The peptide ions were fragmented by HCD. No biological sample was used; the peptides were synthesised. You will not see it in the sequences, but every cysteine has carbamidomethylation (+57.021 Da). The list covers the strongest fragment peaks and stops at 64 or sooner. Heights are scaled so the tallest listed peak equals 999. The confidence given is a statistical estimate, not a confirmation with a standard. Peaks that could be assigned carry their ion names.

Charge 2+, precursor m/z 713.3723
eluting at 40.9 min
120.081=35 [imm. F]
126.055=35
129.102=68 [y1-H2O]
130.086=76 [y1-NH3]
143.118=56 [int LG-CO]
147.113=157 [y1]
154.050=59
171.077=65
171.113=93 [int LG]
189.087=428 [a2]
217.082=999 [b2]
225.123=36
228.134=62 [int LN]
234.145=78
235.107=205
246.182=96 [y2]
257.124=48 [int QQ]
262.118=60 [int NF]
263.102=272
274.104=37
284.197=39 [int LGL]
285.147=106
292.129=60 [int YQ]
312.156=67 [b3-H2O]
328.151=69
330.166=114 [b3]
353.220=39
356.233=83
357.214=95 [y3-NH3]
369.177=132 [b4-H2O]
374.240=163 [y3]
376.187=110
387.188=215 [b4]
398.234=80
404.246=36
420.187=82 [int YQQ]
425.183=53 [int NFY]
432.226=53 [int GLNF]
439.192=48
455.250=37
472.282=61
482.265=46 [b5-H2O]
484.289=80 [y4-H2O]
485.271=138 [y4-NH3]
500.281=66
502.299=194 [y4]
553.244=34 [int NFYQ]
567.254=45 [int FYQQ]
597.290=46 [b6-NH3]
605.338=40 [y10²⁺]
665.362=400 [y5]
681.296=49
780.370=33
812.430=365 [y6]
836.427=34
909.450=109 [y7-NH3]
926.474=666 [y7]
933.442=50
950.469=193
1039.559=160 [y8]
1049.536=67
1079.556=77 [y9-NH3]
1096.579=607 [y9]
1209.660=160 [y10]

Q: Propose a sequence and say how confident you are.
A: SELGLNFYQQVK [99%]

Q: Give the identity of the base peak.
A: Peak m/z 217.082 -> b2: the first 2 residues (SE), charge 1+.

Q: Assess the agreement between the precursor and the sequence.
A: That is an error of 0.0 ppm, since the calculated m/z is 713.3723.

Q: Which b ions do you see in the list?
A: b2, b3 and b4.